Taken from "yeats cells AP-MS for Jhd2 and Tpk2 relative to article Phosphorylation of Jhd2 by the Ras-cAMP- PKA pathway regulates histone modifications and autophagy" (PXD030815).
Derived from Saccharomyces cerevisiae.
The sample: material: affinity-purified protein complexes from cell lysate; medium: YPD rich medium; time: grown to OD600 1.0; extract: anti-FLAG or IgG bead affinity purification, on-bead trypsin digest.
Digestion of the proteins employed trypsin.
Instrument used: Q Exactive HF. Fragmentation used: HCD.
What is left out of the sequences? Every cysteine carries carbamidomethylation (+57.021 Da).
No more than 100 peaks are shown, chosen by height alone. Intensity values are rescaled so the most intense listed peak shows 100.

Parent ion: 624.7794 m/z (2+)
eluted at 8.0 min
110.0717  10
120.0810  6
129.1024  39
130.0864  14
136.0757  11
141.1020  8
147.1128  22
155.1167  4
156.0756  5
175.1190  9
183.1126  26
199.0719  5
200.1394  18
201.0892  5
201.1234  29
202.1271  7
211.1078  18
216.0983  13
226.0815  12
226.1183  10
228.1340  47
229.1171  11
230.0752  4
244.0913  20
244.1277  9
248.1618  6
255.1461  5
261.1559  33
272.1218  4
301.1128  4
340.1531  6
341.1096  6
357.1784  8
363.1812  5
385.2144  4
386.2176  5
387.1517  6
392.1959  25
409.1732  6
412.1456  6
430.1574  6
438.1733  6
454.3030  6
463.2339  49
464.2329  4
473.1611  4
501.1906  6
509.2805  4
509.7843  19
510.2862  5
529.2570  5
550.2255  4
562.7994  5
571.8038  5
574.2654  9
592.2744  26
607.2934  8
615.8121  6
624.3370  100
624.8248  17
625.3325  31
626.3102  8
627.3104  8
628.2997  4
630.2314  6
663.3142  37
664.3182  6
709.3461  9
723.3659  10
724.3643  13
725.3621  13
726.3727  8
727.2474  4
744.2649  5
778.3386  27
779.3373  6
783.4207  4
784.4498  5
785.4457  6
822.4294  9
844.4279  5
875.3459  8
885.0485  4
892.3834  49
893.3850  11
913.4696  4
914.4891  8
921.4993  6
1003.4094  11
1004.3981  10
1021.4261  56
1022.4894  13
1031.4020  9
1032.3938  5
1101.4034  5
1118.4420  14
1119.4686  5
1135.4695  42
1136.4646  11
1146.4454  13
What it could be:
1. INENDAEAMNK (confidence 0.99)
Modifications: none; Formula: C49H81N15O21S; Error: -0.8 ppm; Bonds covered: 10 of 10; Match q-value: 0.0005; Order taken from the database: none
Fragment ions: y(1) = 147.1128, y(2) = 261.1559, y(3) = 392.1959, y(4) = 463.2339, y(5) = 592.2744, y(6) = 663.3142, y(7) = 778.3386, y(8) = 892.3834, y(9) = 1021.4261, y(10) = 1135.4695, b(2) = 228.1340, b(3) = 357.1784, y(1)-H2O = 129.1024, y(1)-NH3 = 130.0864, y(2)-NH3 = 244.1277, y(5)-H2O = 574.2654, y(9)-H2O = 1003.4094, y(9)-NH3 = 1004.3981, y(10)-NH3 = 1118.4420, b(2)-NH3 = 211.1078, b(3)-NH3 = 340.1531, a(2) = 200.1394, int AE = 201.0892, int NE-CO = 216.0983, int NE-H2O = 226.0815, int ND = 230.0752, int NE = 244.0913, int AEA = 272.1218, int NDA = 301.1128, int DAEA = 387.1517, int ENDA = 430.1574, int NEND = 473.1611, y(4) isotope = 464.2329, y(6) isotope = 664.3182, y(7) isotope = 779.3373, y(8) isotope = 893.3850, y(10) isotope = 1136.4646